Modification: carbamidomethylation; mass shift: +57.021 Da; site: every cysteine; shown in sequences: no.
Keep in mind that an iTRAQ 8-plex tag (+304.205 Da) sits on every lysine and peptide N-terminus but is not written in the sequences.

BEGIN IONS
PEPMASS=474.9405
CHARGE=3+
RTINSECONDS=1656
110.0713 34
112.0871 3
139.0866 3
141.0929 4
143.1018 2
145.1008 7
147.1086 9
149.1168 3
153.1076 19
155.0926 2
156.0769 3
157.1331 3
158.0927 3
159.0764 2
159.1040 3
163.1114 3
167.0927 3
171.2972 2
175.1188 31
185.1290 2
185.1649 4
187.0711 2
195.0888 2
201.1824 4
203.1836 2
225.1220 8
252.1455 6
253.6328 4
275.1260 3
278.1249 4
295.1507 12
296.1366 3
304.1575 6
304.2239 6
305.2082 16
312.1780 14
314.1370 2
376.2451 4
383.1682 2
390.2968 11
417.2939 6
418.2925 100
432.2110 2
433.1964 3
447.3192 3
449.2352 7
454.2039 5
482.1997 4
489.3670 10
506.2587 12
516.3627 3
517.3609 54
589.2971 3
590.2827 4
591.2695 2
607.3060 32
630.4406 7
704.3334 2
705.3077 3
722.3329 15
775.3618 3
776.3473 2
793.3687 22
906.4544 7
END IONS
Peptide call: LVIADTGHHR
Match probability: 99%
Formula: C55[13C]7H103N20[15N]O17
Explained intensity: 73%
Residues the ladder does not order: none
What each peak is: y1 = 175.1188 | y2 = 312.1780 | y3 = 449.2352 | y3 2+ = 225.1220 | y4 = 506.2587 | y4 2+ = 253.6328 | y5 = 607.3060 | y5 2+ = 304.1575 | y6 = 722.3329 | y7 = 793.3687 | y8 = 906.4544 | b1 = 418.2925 | b2 = 517.3609 | y1-NH3 = 158.0927 | y2-NH3 = 295.1507 | y3-NH3 = 432.2110 | y5-H2O = 589.2971 | y5-NH3 = 590.2827 | y6-NH3 = 705.3077 | y7-H2O = 775.3618 | y7-NH3 = 776.3473 | a2 = 489.3670 | internal IA-CO = 157.1331 | internal TG = 159.0764 | internal GH-CO = 167.0927 | internal IA = 185.1290 | internal AD = 187.0711 | internal GH = 195.0888 | internal HH = 275.1260 | internal TGH-H2O = 278.1249 | internal TGH = 296.1366 | internal TGHH = 433.1964 | Imm-H = 110.0713 | Imm-R-NH3 = 112.0871

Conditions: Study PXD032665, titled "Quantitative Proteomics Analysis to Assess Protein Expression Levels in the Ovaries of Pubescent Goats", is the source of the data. Source species: Capra hircus. Enzyme used for proteolysis: trypsin. Which instrument? Q Exactive HF.